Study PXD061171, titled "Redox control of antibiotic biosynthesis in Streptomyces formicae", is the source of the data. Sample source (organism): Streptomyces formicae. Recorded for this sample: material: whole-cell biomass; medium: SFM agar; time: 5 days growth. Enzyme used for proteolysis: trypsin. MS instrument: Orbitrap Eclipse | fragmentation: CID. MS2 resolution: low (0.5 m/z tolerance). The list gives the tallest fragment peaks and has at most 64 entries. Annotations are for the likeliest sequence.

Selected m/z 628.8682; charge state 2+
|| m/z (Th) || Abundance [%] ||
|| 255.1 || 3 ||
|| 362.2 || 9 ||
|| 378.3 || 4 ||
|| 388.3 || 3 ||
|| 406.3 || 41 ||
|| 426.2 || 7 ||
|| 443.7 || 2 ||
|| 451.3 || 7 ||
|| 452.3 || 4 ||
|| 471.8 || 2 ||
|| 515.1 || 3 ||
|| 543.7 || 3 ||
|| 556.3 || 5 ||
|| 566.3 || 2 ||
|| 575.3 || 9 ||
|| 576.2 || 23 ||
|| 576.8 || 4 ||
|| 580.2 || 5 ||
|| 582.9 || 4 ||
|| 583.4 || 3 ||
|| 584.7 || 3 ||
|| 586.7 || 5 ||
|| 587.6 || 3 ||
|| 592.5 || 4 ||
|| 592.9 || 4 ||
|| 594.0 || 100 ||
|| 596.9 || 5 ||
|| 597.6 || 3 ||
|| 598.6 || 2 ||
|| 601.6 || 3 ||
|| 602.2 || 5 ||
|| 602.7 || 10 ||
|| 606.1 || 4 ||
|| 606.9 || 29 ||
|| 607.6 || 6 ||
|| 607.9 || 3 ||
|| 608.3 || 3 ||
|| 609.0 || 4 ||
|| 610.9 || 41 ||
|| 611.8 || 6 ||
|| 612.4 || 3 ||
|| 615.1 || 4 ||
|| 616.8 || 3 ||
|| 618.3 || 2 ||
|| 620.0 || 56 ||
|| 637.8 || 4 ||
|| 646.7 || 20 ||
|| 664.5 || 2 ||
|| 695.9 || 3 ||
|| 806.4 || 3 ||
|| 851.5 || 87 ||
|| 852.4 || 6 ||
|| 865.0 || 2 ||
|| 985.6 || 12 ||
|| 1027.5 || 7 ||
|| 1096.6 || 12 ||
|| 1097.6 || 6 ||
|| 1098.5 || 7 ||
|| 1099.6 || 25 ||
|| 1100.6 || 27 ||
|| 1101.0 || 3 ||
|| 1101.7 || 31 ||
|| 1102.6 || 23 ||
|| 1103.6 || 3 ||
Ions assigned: 255.1 (y2-NH3); 378.3 (a1); 406.3 (b1); 556.3 (y6); 620.0 (prec-H2O^2+); 851.5 (y9); 852.4 (y9 isotope); 985.6 (b8)
Match: (tmtpro)-TPPTAGGVPR, probability 90%
Modified residues: a TMTpro tag on the N-terminus
Theoretical neutral mass: 1255.7209 Da
Precursor mass error: +0.7 ppm
Cleavages seen: 3 of 9
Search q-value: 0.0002
Organism: Streptomyces formicae